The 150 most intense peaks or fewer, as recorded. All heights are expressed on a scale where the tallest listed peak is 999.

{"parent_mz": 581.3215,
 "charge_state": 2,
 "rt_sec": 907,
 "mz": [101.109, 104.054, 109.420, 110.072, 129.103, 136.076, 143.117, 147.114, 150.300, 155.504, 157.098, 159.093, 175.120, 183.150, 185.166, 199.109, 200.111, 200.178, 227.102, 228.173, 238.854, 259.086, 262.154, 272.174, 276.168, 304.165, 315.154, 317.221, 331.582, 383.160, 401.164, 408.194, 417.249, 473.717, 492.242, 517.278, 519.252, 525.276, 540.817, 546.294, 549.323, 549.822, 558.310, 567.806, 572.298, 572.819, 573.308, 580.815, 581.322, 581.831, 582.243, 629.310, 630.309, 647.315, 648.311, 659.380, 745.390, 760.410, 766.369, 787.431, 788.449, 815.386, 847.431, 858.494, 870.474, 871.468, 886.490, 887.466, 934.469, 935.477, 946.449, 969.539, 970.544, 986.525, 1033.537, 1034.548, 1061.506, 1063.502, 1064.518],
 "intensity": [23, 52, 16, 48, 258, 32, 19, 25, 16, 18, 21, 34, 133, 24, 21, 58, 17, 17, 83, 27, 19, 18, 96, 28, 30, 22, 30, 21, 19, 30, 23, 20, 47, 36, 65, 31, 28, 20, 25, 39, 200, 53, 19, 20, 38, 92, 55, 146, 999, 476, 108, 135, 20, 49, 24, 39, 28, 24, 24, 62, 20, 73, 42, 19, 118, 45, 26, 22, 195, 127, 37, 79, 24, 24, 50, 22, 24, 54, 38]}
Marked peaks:
581.322: parent++
549.323: parent-CH4SO++
934.469: y7+
175.120: y1+
935.477: y7+ M+1
870.474: y7-CH4SO+
572.819: parent-NH3++
969.539: y8-CH4SO+
787.431: y6+
549.822: parent-CH4SO++ M+1
104.054: imm M
1033.537: y8+
417.249: y3+
546.294: y4+
659.380: y5+
517.278: y8++
745.390: b6+
228.173: b2+
970.544: y8-CH4SO+ M+1
101.109: a1+
304.165: y2+
1034.548: y8+ M+1
858.494: b7+
200.178: a2+
Putative peptide: KVM(ox)QLEIER
Conf.: 99%
Not ruled out: none in contention
PTMs: oxidation on M3
Calculated mass: 1160.6223 Da
Backbone bonds with an ion: 8 of 8
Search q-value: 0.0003
Order taken from the database: none

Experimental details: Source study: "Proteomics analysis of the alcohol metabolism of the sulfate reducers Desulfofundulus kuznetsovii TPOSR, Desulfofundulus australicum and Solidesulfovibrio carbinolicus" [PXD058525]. Experimental condition: material: cells; genotype: wild type; treatment: electron donor: methanol; dose: 20 mM; medium: sulfate basal medium with cobalt and vitamin B12; time: mid-exponential phase. Digest: trypsin. The measurements used Orbitrap Exploris 480 as the mass spectrometer and HCD for fragmentation.